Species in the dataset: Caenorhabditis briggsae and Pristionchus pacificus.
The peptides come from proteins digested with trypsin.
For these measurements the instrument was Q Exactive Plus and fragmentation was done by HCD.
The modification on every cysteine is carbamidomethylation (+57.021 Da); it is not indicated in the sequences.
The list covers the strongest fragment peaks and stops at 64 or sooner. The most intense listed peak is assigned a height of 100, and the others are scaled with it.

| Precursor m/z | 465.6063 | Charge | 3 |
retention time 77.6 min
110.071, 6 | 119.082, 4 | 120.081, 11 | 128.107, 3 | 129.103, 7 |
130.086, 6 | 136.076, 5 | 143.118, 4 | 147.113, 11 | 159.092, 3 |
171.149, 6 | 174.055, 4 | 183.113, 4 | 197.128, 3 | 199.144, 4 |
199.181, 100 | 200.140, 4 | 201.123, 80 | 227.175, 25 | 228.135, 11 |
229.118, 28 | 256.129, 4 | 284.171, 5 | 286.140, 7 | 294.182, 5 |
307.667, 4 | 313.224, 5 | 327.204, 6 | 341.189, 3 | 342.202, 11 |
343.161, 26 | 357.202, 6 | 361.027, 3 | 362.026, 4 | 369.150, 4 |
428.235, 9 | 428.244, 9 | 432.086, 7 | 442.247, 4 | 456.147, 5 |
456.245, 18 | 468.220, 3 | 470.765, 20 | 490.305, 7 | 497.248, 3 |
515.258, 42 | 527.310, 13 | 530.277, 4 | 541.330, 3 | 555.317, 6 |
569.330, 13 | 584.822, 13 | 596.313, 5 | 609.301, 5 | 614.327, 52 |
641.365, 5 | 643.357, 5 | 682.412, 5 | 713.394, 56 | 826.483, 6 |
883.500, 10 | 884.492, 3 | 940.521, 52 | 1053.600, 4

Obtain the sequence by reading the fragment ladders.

For the precursor at m/z 465.6063 in charge state 3+, the neutral mass is 1393.797 Da.

y series (read from the C-terminus; start 19.018, water plus a proton):
y1 147.113: +128.095 = K
y2 284.171: +137.058 = H
y3 341.189: +57.018 = G
y5 515.258: +174.069 = a gap consistent with S + S
y6 614.327: +99.069 = V
y7 713.394: +99.067 = V
y8 826.483: +113.089 = L/I
y9 883.500: +57.017 = G
y10 940.521: +57.021 = G
y11 1053.600: +113.079 = L/I
From the final y ion to the whole peptide (MH+): 341.20 = a gap, not read here

b series, N-terminal end first, starting from the mass of a proton (1.007):
b2 227.175: +226.168 = a gap consistent with L/I + L/I
b3 342.202: +115.027 = D
b ion 569.330: +227.128 = maybe A + R, or L/I + N, or Q + V; order not shown
b ion 682.412: +113.082 = L/I

Reading, N- to C-terminus: [226.168 Da]DLGGLVV[174.069 Da]GHK (unresolved stretches are given as masses). L is written for L/I.

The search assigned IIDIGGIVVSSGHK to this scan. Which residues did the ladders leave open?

The gap of 226.168 is II, calculated 226.168.
The gap of 174.069 is SS, calculated 174.064.
The whole peptide comes to 1393.793 Da, against 1393.797 measured.

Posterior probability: 0.99
Annotated peaks: 199.181: a2+; 201.123: int(ID-CO); 713.394: y7+; 940.521: y10+; 614.327: y6+; 515.258: y5+; 229.118: int(ID); 343.161: int(DIGG); 227.175: b2+; 470.765: y10++; 569.330: b6+; 527.310: y11++; 584.822: y12++; 228.135: int(IGG); 342.202: b3+; 147.113: y1+; 883.500: y9+; 286.140: int(DIG); 129.103: y1-H2O+; 171.149: int(VV-CO); 826.483: y8+; 327.204: int(GGIV); 357.202: y7++; 110.071: Imm-H; 130.086: y1-NH3+; 641.365: y13++; 682.412: b7+; 596.313: y6-H2O+; 284.171: y2+; 1053.600: y11+; 369.150: int(SSGH); 442.247: y9++; 199.144: int(VV); 307.667: y6++; 497.248: y5-H2O+; 341.189: y3+